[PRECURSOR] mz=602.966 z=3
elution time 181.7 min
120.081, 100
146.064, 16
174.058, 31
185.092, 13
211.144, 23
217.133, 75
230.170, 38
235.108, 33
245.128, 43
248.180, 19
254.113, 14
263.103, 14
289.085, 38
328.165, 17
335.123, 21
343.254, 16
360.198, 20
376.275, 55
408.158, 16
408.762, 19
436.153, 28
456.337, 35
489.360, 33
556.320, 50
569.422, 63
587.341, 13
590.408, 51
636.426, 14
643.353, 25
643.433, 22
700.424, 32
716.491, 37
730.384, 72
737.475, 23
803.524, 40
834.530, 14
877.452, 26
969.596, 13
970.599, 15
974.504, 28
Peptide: (+42.01)-MDFLLGNPFSSPVGQR
Confidence: 0.99
Mods: acetylation on the N-terminus | Calculated mass: 1805.8771 Da | Bonds covered: 9 of 15 | Protein match: Target of Myb1 membrane trafficking protein (TOM1, O60784) | Precursor neutral mass: 1805.876 Da
Fragment ions: 120.081 imm F, 146.064 a1, 174.058 b1, 289.085 b2, 360.198 y3, 408.158 a3, 436.153 b3, 556.320 y5, 643.353 y6, 730.384 y7, 877.452 y8, 974.504 y9

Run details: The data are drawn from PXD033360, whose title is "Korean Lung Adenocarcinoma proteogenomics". The biological material was derived from Homo sapiens. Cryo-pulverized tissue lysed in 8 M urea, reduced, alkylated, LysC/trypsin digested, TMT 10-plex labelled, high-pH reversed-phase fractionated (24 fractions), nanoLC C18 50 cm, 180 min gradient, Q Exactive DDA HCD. Sample conditions: material: lung tissue; clinical group: never-smoker lung adenocarcinoma without EGFR or ALK alteration; extract: tryptic peptides, high-pH reversed-phase fraction, global proteome; fraction: 12. Peptides were generated by digestion with trypsin. Fragment spectra were generated by HCD and measured on Q Exactive.